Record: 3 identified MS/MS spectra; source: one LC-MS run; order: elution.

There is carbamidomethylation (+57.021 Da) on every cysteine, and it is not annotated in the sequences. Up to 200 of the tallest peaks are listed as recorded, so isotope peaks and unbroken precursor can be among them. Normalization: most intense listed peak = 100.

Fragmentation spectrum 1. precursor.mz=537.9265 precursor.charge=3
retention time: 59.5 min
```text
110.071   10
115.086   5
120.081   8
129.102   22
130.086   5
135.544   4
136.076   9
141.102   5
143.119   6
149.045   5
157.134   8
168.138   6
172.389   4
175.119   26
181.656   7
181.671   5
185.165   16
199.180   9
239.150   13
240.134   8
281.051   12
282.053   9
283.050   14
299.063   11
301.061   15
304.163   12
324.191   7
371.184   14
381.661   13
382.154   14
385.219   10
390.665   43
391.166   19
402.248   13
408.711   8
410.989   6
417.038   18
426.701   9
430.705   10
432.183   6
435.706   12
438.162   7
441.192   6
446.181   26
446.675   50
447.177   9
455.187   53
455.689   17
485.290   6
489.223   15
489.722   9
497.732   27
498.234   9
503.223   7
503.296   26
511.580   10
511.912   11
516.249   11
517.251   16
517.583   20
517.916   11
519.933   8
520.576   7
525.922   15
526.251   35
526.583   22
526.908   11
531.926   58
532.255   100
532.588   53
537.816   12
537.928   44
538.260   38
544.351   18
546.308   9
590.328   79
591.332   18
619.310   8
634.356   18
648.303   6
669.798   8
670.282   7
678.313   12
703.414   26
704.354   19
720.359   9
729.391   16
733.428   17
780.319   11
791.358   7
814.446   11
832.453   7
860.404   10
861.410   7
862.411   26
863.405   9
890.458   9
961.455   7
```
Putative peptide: QKQELDEISTNIR with a calcium ion in place of two protons (+37.947 Da) (unlocalised)
Certainty: fairly confident
Peak identities:
b2-H2O++ 120.081
y1+ 175.119
b2-H2O+ 239.150
b2-NH3+ 240.134
b6-H2O++ 381.661
b6-NH3++ 382.154
b3+ 385.219
b6++ 390.665
b6++ isotope 391.166
y3+ 402.248
b7-H2O++ 446.181
b7-NH3++ 446.675
b7-NH3++ isotope 447.177
b7++ 455.187
b7++ isotope 455.689
y4-H2O+ 485.290
b8-NH3++ 503.223
y4+ 503.296
prec-H2O+++ 531.926
prec-NH3+++ 532.255
prec-NH3+++ isotope 532.588
prec+++ 537.928
prec+++ isotope 538.260
y5+ 590.328
y5+ isotope 591.332
y11-NH3++ 669.798
y11++ 678.313
y6+ 703.414
b6+ 780.319
y7-H2O+ 814.446
y7+ 832.453

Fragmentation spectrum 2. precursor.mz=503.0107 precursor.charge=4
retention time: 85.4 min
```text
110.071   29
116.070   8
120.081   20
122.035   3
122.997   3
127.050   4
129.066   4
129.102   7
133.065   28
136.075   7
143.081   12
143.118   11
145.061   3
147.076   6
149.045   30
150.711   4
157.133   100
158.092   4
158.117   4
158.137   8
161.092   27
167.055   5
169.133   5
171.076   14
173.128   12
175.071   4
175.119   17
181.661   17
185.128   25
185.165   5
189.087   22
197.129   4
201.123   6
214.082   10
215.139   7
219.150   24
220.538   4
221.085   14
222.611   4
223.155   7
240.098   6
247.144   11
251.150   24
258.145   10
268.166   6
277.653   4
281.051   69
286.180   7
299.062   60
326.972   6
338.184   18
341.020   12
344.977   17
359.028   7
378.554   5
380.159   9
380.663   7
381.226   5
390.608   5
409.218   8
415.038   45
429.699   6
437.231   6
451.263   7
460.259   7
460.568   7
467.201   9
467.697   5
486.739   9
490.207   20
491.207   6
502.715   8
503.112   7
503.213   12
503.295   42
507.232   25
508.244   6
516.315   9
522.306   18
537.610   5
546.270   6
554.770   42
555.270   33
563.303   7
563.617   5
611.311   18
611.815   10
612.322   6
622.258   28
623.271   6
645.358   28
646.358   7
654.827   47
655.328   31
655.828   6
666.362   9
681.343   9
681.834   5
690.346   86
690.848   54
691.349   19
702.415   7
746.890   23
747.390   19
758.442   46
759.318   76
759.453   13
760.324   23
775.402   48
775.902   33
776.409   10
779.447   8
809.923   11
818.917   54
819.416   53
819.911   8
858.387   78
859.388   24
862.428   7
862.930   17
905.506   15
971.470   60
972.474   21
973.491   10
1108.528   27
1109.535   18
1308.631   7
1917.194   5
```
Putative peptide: ALTSSGLASLHLVHDW[Dioxidation]NR
Certainty: fairly confident
Calculated mass: 2008.0126 Da; Backbone bonds with an ion: 15 of 17; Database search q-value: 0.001
Peak identities:
imm H 110.071
int SG-H2O 127.050
int SG 145.061
int SS-CO 147.076
a2+ 157.133
y1-NH3+ 158.092
a2+ isotope 158.137
int TS-CO 161.092
int TS-H2O 171.076
int SL-CO 173.128
int SS 175.071
y1+ 175.119
b2+ 185.128
int TS 189.087
int LT-H2O 197.129
int SL 201.123
int LT 215.139
int LH-CO 223.155
int LH 251.150
int SGL 258.145
b3-H2O+ 268.166
b3+ 286.180
int SLH 338.184
y5++ 380.159
y5++ isotope 380.663
int ASLH 409.218
y6++ 429.699
y11+++ 460.568
y3-NH3+ 490.207
y3-NH3+ isotope 491.207
y3+ 507.232
y14+++ 546.270
y8++ 554.770
y8++ isotope 555.270
y9++ 611.311
y9++ isotope 611.815
y9++ 2nd isotope 612.322
y4+ 622.258
y10++ 654.827
y10++ isotope 655.328
y10++ 2nd isotope 655.828
y11-H2O++ 681.343
y11-NH3++ 681.834
y11++ 690.346
y11++ isotope 690.848
y11++ 2nd isotope 691.349
y12++ 746.890
y12++ isotope 747.390
y5+ 759.318
y5+ isotope 760.324
y13++ 775.402
y13++ isotope 775.902
y13++ 2nd isotope 776.409
y14++ 818.917
y14++ isotope 819.416
y14++ 2nd isotope 819.911
y6+ 858.387
y6+ isotope 859.388
y15++ 862.428
y7+ 971.470
y7+ isotope 972.474
y8+ 1108.528
y8+ isotope 1109.535
y10+ 1308.631

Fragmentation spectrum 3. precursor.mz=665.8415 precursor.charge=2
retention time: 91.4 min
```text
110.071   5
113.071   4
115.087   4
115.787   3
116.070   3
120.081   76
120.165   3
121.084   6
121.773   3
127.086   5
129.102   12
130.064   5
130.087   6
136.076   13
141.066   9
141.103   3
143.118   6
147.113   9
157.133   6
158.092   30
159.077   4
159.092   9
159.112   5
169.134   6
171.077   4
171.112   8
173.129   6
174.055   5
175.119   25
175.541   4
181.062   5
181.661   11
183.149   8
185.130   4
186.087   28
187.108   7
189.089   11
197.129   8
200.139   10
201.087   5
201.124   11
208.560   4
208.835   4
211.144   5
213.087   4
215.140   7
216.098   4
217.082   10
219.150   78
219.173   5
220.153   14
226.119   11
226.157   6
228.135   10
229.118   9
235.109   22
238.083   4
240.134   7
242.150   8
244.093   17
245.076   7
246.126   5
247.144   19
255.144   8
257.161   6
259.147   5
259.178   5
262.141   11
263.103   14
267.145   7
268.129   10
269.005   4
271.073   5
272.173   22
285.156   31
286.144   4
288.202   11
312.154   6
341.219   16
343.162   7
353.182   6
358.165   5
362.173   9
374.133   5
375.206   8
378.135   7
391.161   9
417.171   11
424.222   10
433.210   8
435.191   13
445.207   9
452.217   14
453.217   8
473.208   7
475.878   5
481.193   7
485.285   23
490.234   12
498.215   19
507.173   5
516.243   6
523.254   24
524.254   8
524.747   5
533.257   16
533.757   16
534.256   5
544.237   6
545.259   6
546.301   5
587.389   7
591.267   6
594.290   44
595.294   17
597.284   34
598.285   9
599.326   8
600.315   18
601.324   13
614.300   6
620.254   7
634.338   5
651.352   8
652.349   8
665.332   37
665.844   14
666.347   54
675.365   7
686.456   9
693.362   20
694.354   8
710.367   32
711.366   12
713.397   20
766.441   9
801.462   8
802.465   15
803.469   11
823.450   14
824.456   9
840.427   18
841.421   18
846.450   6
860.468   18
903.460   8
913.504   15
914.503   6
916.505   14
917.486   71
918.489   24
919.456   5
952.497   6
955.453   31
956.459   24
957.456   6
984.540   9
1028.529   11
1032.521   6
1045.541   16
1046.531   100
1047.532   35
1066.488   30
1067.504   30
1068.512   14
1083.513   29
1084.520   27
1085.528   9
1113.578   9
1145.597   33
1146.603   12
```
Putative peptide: NAVEGFLN[Deamidated]NVPR
Certainty: fairly confident
Calculated mass: 1329.6677 Da; Backbone bonds with an ion: 9 of 11; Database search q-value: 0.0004
Peak identities:
imm F 120.081
imm F isotope 121.084
a2+ 158.092
y1+ 175.119
b2+ 186.087
y2-NH3+ 255.144
a3+ 257.161
b3-H2O+ 267.145
b3-NH3+ 268.129
y2+ 272.173
b3+ 285.156
int LN[Deamidated]N 343.162
int VEGF 433.210
y4+ 485.285
int FLN[Deamidated]N 490.234
y5+ 600.315
y5+ isotope 601.324
prec++ 665.844
y6+ 713.397
y7+ 860.468
y8+ 917.486
y8+ isotope 918.489
y9+ 1046.531
y9+ isotope 1047.532
y10+ 1145.597
y10+ isotope 1146.603

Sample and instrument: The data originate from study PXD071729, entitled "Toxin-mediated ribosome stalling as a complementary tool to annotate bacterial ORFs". Species: Mycobacterium tuberculosis H37Rv. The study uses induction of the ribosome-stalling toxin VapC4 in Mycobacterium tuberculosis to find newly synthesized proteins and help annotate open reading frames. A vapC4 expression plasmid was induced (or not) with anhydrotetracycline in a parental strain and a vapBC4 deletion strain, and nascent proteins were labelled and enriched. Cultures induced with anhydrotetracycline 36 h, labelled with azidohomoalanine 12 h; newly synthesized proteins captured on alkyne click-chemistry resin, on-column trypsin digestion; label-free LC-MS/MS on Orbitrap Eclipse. The digestion used trypsin. Spectra were acquired on Orbitrap Eclipse.